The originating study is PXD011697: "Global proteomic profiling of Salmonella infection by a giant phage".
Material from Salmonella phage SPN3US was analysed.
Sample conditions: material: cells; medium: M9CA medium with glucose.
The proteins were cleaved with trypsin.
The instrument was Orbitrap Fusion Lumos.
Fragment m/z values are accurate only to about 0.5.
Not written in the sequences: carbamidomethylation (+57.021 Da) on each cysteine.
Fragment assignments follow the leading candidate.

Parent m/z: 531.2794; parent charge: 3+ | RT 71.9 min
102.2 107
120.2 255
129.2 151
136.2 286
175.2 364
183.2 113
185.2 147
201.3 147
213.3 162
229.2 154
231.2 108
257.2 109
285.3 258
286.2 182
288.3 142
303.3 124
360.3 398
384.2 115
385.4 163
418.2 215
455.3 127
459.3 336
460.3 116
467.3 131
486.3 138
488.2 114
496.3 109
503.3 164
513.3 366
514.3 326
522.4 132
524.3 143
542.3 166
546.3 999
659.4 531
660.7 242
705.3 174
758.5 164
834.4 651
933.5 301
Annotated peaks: 175.2 = y1 +R; 303.3 = y2 +Q; 360.3 = y3 +G; 459.3 = y4 +V; 546.3 = y5 +S; 659.4 = y6 +L; 758.5 = y7 +V; 455.3 = b4; 542.3 = b5 +S; 705.3 = b6 +Y; 834.4 = b7 +E; 933.5 = b8 +V; 467.3 = b8++; 257.2 = a2; 285.3 = b2 or y2-H2O; 120.2 = immonium F; 136.2 = immonium Y; 460.3 = y4 isotope
Proposed peptide: HFGISYEVLSVGQR (confidence 0.99)
Calculated mass: 1590.8154 Da; Explained intensity: 60%; Bond coverage: 10 of 13; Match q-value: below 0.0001; Protein match: Putative DNA-directed RNA polymerase beta subunit 5 (SPN3US_0241, G5DEY4); Location: 729-742; Observed mass: 1590.816 Da; Stretches of unproven order: H1-I4